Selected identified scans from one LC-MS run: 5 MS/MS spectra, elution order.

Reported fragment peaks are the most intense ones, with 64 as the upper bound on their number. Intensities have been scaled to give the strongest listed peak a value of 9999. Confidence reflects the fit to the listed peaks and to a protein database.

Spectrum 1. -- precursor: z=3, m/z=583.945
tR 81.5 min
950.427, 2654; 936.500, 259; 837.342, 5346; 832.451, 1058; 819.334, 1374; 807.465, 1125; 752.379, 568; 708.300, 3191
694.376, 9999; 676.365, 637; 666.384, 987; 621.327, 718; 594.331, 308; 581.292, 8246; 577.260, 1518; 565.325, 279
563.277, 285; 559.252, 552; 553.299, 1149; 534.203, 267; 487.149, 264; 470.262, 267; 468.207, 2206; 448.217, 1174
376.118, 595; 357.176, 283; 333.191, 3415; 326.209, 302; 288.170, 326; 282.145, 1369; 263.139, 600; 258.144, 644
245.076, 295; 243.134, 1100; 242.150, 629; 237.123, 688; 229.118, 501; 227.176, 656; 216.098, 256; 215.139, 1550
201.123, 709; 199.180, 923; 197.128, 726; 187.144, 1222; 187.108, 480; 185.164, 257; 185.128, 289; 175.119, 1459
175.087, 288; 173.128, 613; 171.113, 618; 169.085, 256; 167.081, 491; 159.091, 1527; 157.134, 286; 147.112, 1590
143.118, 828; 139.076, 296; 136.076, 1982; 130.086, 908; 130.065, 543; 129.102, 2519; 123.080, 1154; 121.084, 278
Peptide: [Acetyl]-M[Oxidation]GPTELLIEMEDWK (highly likely, 90%)
Intensity explained: 35%
Source protein: Fibrinogen beta chain (FGB, P02675)
Observed mass: 1748.813 Da
Peak assignments: y(1)-H2O (129.10), y(1)-NH3 (130.09), y(1) (147.11), W immonium (159.09), y(3)-NH3^2 (216.10), y(2) (333.19), int. MED (376.12), y(3) (448.22), y(4)-H2O (559.25), y(4) (577.26), y(5) (708.30), y(12)^2 (752.38), y(6)-H2O (819.33), y(6) (837.34), y(7) (950.43)

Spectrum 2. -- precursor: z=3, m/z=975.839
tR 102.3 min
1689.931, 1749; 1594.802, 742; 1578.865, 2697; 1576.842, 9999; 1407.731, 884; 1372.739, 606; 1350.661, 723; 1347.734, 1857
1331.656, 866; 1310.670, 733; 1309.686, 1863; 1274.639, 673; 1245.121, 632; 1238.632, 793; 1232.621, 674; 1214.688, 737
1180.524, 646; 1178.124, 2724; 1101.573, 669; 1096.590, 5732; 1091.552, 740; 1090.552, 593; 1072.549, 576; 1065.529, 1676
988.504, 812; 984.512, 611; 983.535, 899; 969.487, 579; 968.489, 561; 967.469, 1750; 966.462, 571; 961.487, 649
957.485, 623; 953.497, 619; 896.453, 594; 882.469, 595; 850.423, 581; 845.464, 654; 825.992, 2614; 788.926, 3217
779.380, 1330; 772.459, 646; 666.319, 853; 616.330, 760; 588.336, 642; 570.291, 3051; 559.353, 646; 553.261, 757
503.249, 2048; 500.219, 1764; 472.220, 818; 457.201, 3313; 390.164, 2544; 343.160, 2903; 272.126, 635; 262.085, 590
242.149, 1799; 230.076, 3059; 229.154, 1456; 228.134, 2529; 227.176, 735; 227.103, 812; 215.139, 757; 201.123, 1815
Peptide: NDINIYPEYILPGIAHLAQDDATIVR with an M+1 precursor (highly likely, 90%)
Intensity explained: 61%
Source protein: Phosphoinositide 3-kinase regulatory subunit 4 (PIK3R4, Q99570)
Observed mass: 2924.495 Da (M+1 peak)
Peak assignments: int. TI (215.14), int. PE (227.10), int. IL (227.18), int. IN (228.13), b(2) (230.08), int. GIA (242.15), b(3) (343.16), int. YPE (390.16), b(4) (457.20), int. IYPE (503.25), b(5)-NH3 (553.26), y(5) (559.35), b(5) (570.29), int. PEYIL (616.33), y(15)^2 (788.93), y(16)^2 (845.46), y(18)^2 (983.54), y(9) (988.50), y(20)^2 (1096.59), y(10) (1101.57), y(21)^2 (1178.12), y(11) (1238.63), y(12) (1309.69), b(11)-NH3 (1331.66), y(15) (1576.84), y(16) (1689.93)

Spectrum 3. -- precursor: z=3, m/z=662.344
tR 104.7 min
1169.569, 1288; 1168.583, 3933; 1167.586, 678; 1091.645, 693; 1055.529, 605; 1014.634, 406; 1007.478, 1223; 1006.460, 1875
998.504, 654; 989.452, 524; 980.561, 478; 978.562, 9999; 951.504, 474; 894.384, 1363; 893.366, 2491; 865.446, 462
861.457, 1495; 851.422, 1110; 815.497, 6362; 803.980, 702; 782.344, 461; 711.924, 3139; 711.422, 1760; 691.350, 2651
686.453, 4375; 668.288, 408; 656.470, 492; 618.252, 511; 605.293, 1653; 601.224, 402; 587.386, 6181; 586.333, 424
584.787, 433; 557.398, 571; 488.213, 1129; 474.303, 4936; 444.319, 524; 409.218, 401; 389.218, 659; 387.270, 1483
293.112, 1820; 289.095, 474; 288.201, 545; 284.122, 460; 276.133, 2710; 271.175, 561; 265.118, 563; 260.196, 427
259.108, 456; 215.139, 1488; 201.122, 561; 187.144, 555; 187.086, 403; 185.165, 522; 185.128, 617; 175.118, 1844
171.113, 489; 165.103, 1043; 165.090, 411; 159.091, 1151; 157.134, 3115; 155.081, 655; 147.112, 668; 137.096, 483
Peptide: FQLTDC[Carbamidomethyl]QIYEVLSVIR with an M+1 precursor (highly likely, 90%)
Intensity explained: 54%
Source protein: Dihydropyrimidinase-related protein 2 (DPYSL2, Q16555)
Observed mass: 1984.010 Da (M+1 peak)
Peak assignments: y(1) (175.12), int. LT-CO (187.14), int. LS (201.12), int. LT (215.14), b(2)-NH3 (259.11), int. YE-CO (265.12), y(2)-NH3 (271.18), b(2) (276.13), y(2) (288.20), int. C[Carbamidomethyl]Q (289.10), int. YE (293.11), y(3) (387.27), b(3) (389.22), y(4) (474.30), y(5) (587.39), b(5) (605.29), y(6) (686.45), y(7) (815.50), y(8) (978.56), b(8) (1006.46), y(9) (1091.65)

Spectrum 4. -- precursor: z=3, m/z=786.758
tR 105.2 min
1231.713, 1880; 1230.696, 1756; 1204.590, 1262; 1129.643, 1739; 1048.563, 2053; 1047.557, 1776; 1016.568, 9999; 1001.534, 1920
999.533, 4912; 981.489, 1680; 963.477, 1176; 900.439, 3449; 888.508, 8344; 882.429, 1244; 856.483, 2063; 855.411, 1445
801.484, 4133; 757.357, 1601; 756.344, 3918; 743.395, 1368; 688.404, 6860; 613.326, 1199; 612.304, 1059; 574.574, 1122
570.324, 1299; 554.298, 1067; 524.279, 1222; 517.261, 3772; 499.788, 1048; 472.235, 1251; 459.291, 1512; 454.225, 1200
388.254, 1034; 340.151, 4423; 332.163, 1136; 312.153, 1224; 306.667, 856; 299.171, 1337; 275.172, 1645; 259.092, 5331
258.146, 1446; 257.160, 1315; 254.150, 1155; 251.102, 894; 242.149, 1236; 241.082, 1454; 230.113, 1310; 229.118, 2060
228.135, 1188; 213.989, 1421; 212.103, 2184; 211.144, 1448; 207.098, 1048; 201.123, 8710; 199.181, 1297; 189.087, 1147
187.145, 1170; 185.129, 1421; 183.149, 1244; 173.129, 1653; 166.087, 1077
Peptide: EEVAGTLEAVQTIQSITQALQK with an M+1 precursor (highly likely, 90%)
Intensity explained: 64%
Source protein: F-BAR domain only protein 2 (FCHO2, Q0JRZ9)
Observed mass: 2357.252 Da (M+1 peak)
Peak assignments: int. SI-CO (173.13), int. AL (185.13), int. SI (201.12), int. QT-H2O (212.10), int. VQ (228.14), int. EV (229.12), int. QT (230.11), b(2)-H2O (241.08), int. IQ (242.15), y(2)-H2O (257.16), y(2)-NH3 (258.15), b(2) (259.09), y(2) (275.17), int. AVQ (299.17), b(3)-H2O (340.15), y(3) (388.25), y(4) (459.29), y(9)-H2O^2 (499.79), y(5)-NH3 (570.32), y(6) (688.40), y(7) (801.48), b(9)-H2O (882.43), y(8) (888.51), b(9) (900.44), b(10)-H2O (981.49), y(9)-NH3 (999.53), y(9) (1016.57), y(10) (1129.64), y(11) (1230.70)

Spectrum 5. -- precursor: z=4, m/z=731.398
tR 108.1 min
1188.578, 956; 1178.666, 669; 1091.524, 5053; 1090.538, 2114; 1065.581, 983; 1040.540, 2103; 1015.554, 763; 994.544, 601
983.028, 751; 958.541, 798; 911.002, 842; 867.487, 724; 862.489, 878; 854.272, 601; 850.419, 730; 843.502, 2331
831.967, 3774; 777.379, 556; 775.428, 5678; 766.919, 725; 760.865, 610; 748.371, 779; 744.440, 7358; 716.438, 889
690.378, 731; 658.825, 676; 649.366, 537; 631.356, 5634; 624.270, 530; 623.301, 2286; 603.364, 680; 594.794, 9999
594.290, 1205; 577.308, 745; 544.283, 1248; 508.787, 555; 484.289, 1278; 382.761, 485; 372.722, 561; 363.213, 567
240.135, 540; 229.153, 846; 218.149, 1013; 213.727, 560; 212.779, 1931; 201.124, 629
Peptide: RDIVFLVDGSSALGLANFNAIRDFIAK (highly likely, 90%)
Intensity explained: 49%
Source protein: Collagen alpha-3(VI) chain (COL6A3, P12111)
Observed mass: 2921.563 Da
Peak assignments: y(2)-NH3 (201.12), y(2) (218.15), b(6)^2 (372.72), b(4) (484.29), a(5) (603.36), b(5) (631.36), y(12)^2 (690.38), b(6) (744.44), y(14)-NH3^2 (766.92), y(14)^2 (775.43), y(15)^2 (831.97), b(7) (843.50), y(16)^2 (867.49), y(17)^2 (911.00), b(8) (958.54), y(19)^2 (983.03), b(9) (1015.55), y(20)^2 (1040.54)

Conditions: The sample analysed here came from Homo sapiens. Sample conditions: material: lung tissue; clinical group: lung adenocarcinoma tumor; method: nanoLC-MS/MS, Q Exactive Plus, data-dependent, label-free. Peptides were generated by digestion with trypsin. The fragments were produced by HCD.